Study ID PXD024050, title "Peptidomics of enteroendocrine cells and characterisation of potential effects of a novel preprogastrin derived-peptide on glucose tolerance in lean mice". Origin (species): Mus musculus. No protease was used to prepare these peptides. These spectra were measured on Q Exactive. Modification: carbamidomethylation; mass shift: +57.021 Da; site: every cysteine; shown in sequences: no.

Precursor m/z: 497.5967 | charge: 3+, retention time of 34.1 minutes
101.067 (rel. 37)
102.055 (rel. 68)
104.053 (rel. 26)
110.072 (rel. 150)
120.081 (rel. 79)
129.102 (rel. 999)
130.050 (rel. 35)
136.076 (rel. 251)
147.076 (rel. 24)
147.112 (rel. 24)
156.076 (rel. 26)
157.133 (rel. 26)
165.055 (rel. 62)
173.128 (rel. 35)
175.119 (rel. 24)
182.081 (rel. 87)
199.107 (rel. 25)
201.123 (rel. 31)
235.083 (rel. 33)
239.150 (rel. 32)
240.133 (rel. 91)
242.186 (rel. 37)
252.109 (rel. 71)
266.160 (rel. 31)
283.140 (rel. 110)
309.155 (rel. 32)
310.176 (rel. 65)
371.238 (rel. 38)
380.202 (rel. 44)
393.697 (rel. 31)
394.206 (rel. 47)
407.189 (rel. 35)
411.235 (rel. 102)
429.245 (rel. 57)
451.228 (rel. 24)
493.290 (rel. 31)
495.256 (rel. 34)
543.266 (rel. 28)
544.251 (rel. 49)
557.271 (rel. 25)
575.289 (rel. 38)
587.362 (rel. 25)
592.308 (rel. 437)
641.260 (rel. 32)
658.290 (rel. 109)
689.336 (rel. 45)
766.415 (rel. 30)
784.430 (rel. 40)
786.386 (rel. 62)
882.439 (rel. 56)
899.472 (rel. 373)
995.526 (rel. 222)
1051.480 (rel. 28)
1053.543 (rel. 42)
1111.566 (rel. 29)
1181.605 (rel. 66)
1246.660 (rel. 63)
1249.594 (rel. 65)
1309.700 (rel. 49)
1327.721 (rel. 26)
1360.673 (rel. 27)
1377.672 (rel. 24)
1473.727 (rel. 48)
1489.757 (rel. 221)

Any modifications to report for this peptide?
No, none.

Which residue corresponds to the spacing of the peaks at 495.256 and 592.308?
The difference is 97.052, which corresponds to proline (P), residue mass 97.053.

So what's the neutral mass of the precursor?
1489.768 Da, i.e. (m/z − 1.00728) × 3.

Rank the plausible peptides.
{"LKNHKYDPGQKY": "99%"}

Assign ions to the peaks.
110.072 (immonium H); 136.076 (immonium Y); 147.076 (y2-NH3++); 182.081 (y1); 242.186 (b2); 283.140 (internal PGQ); 310.176 (y2); 380.202 (internal KNH); 407.189 (internal KYD); 411.235 (internal PGQK); 493.290 (b4); 495.256 (y4); 543.266 (internal NHKY); 544.251 (internal HKYD); 592.308 (y5); 882.439 (b7-NH3); 899.472 (b7); 1053.543 (b9); 1181.605 (b10); 1249.594 (y10); 1309.700 (b11); 1360.673 (y11-NH3)

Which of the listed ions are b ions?
b2, b4, b7, b9, b10 and b11.

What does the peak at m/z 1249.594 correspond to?
m/z 1249.594: y10, the last 10 residues (NHKYDPGQKY), charge 1+.